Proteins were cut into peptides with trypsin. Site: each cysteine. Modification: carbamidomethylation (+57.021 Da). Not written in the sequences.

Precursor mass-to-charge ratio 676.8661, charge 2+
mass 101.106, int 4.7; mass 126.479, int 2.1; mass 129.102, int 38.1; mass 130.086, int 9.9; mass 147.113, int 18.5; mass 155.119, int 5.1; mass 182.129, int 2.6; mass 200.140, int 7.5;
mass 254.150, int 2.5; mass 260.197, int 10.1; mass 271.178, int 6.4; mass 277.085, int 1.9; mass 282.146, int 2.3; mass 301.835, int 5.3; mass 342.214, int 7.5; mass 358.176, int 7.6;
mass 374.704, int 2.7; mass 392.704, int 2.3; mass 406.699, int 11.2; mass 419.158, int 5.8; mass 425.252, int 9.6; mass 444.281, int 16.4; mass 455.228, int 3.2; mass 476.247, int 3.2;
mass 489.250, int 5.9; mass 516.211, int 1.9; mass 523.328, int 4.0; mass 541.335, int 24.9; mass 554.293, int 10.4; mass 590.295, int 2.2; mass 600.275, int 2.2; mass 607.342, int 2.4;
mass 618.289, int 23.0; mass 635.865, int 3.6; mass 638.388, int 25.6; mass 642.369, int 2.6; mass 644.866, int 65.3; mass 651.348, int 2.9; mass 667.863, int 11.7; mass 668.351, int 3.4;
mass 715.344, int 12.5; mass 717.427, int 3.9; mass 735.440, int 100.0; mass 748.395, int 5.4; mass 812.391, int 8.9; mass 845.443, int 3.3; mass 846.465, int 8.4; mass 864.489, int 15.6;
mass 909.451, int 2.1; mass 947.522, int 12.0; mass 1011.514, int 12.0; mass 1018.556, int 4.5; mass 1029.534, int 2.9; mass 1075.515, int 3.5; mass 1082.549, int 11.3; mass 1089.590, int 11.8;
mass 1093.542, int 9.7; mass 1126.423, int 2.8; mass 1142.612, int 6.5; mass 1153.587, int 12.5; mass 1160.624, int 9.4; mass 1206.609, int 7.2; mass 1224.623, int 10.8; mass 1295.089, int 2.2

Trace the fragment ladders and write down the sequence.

The 2+ precursor at m/z 676.8661 corresponds to a neutral mass of 1351.718 Da.

y series, reading in from the C-terminus, initial value water plus a proton (19.018):
y1 147.113: +128.095 = K
y2 260.197: +113.084 = L/I
y4 444.281: +184.084 = a gap, perhaps P + S
y5 541.335: +97.054 = P
y6 638.388: +97.053 = P
y7 735.440: +97.052 = P
y8 864.489: +129.049 = E
y9 1011.514: +147.025 = M(+15.99)
y10 1082.549: +71.035 = A
y11 1153.587: +71.038 = A
y12 1224.623: +71.036 = A
Between the last y ion and the whole peptide (MH+): 128.10 = K

With a proton (1.007) as the starting point, the b ladder from the N-terminus reads:
b2 200.140: +199.133 = a gap, perhaps A + K
b3 271.178: +71.038 = A
b4 342.214: +71.036 = A
b5 489.250: +147.036 = M(+15.99)
b6 618.289: +129.039 = E
b7 715.344: +97.055 = P
b8 812.391: +97.047 = P
b9 909.451: +97.060 = P
b11 1093.542: +184.091 = a gap, perhaps P + S
b12 1206.609: +113.067 = L/I
Last b -> MH+ - H2O (whole peptide): 128.11 = K

Putting the steps together: KAAAM[Oxidation]EPPP[184.091 Da]LK. This is not a full sequence. I and L are not distinguished.

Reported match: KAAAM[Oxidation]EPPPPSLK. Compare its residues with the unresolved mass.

184.091 Da is PS, whose residues add up to 184.085.
Total: 1351.717 Da calculated, 1351.718 Da from the precursor.

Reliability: high, 99%
Marked peaks:
101.106 a1
129.102 y1-H2O
130.086 y1-NH3
147.113 y1
182.129 b2-H2O
200.140 b2
254.150 b3-NH3
260.197 y2
271.178 b3
277.085 M[Oxidation]E internal
282.146 PPS internal
342.214 b4
358.176 b7^2
406.699 b8^2
419.158 AAM[Oxidation]E internal
425.252 b5-CH4SO
444.281 y4
455.228 b9^2
476.247 PPPPS internal
489.250 b5
523.328 y5-H2O
541.335 y5
554.293 b6-CH4SO
590.295 a6
600.275 b6-H2O
618.289 b6
638.388 y6
644.866 prec-CH4SO^2
651.348 b7-CH4SO
667.863 prec-H2O^2
668.351 prec-NH3^2
715.344 b7
717.427 y7-H2O
735.440 y7
748.395 b8-CH4SO
812.391 b8
846.465 y8-H2O
864.489 y8
909.451 b9
947.522 y9-CH4SO
1011.514 y9
1018.556 y10-CH4SO
1029.534 b11-CH4SO
1075.515 b11-H2O
1082.549 y10
1089.590 y11-CH4SO
1093.542 b11
1142.612 b12-CH4SO
1153.587 y11
1160.624 y12-CH4SO
1206.609 b12
1224.623 y12